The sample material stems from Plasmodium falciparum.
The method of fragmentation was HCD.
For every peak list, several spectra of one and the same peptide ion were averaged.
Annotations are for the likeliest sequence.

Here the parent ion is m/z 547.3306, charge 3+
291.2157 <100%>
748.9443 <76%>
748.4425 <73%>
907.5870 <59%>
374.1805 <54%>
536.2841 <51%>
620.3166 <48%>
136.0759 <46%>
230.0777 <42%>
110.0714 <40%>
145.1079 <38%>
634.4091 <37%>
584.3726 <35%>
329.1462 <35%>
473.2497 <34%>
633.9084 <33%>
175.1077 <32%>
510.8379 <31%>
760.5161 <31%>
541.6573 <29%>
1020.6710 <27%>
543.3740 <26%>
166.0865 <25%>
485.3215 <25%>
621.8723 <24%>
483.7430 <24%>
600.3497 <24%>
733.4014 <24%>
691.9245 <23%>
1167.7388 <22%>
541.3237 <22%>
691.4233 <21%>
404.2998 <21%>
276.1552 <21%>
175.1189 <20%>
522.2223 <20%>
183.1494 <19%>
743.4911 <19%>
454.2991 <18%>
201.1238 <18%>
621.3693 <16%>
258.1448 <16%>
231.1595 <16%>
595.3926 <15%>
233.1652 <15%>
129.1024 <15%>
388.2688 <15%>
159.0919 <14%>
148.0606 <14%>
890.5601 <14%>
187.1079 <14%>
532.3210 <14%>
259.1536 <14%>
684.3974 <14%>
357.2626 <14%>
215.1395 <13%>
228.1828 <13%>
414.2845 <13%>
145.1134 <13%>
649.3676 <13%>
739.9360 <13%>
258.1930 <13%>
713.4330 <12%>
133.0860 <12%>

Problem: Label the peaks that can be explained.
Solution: 291.2157 [y1], 907.5870 [y6], 374.1805 [b2], 620.3166 [b4], 145.1079 [intact tag], 634.4091 [y9^2 M+1], 584.3726 [y8^2], 473.2497 [b3], 633.9084 [y9^2], 510.8379 [y7^2], 760.5161 [y5], 541.6573 [precursor-NH3^3], 1020.6710 [y7], 543.3740 [y3-NH3], 733.4014 [b5], 691.9245 [y10^2 M+1], 1167.7388 [y8], 541.3237 [precursor-H2O^3], 691.4233 [y10^2], 743.4911 [y5-NH3], 454.2991 [y6^2], 231.1595 [a1], 890.5601 [y6-NH3], 259.1536 [b1]

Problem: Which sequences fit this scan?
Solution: [iTRAQ4plex]-NDVFIFSILRK[iTRAQ4plex], 99%

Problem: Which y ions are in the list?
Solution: y1, y5, y6, y7, y8, y9 and y10.

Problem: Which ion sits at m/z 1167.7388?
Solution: Peak at m/z 1167.7388, assigned y8: the last 8 residues (FIFSILRK), charge 1+.

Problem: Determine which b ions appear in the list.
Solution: b1, b2, b3, b4 and b5.

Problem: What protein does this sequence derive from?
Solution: Protein DOP1 homolog PFC0245c (PFC0245c, O97239), residues 1928 to 1938.